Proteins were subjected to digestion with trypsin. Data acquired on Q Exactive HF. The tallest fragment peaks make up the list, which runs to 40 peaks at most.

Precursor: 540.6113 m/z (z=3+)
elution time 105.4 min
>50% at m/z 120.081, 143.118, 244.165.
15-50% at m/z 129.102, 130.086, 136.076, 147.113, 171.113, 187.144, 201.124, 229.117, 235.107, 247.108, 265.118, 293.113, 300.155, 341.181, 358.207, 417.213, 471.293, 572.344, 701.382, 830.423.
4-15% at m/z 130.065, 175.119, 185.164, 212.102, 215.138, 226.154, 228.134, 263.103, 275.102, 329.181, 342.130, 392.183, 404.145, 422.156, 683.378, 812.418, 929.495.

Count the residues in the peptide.
Number of residues: 14.

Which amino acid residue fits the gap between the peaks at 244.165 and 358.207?
The spacing of 114.042 matches asparagine (N), whose residue mass is 114.043.

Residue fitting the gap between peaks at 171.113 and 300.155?
That is a gap of 129.042, so it matches glutamate (E) (residue mass 129.043).

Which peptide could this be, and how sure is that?
GLEYEVVEETLNPK (confidence 99%)

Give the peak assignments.
mz,ion
129.102,y(1)-H2O+
130.086,y(1)-NH3+
136.076,Y immonium
143.118,a(2)+
147.113,y(1)+
171.113,b(2)+
187.144,int. TL-CO
201.124,int. EV-CO
212.102,int. NP
215.138,int. TL
226.154,y(2)-H2O+
228.134,int. LN
229.117,int. EV
244.165,y(2)+
265.118,int. EY-CO
275.102,int. EY-H2O
293.113,int. EY
300.155,b(3)+
329.181,int. TLN
341.181,y(3)-NH3+
358.207,y(3)+
392.183,int. YEV
404.145,int. EYE-H2O
422.156,int. EYE
471.293,y(4)+
572.344,y(5)+
683.378,y(6)-H2O+
701.382,y(6)+
812.418,y(7)-H2O+
830.423,y(7)+
929.495,y(8)+

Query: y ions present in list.
y1, y2, y3, y4, y5, y6, y7 and y8.

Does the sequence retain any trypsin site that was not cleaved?
Zero missed sites.